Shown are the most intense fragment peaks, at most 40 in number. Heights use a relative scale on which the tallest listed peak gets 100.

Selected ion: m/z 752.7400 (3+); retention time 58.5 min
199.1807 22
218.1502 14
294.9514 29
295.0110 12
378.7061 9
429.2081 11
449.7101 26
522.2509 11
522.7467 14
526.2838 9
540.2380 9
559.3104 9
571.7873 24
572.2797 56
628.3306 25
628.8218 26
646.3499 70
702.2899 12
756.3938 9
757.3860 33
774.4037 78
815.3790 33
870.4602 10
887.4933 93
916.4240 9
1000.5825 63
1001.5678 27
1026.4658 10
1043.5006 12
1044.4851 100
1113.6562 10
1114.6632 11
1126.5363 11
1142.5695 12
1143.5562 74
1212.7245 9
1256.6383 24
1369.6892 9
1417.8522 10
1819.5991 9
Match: IPSN(+0.98)LSSDTQVLLLQSNNIAK
Conf.: very likely, 95%
Precursor error: -1.2 ppm; Source protein: Leucine-rich repeat neuronal protein 1 (LRRN1, Q6UXK5); Species: Homo sapiens; Precursor neutral mass: 2255.198 Da
Fragment assignments: 218.1502 (y2), 378.7061 (y7-H2O++), 429.2081 (internal-SNNI), 526.2838 (b5), 559.3104 (y5), 628.3306 (y6-H2O), 646.3499 (y6), 756.3938 (y7-H2O), 757.3860 (y7-NH3), 774.4037 (y7), 815.3790 (b8), 870.4602 (y8-NH3), 887.4933 (y8), 916.4240 (b9), 1000.5825 (y9), 1026.4658 (b10-H2O), 1044.4851 (b10), 1113.6562 (y10), 1114.6632 (y10 isotope), 1126.5363 (b11-NH3), 1143.5562 (b11), 1212.7245 (y11), 1256.6383 (b12)

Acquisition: Source species: Homo sapiens. Proteins were digested with trypsin. Method used for fragmentation: HCD.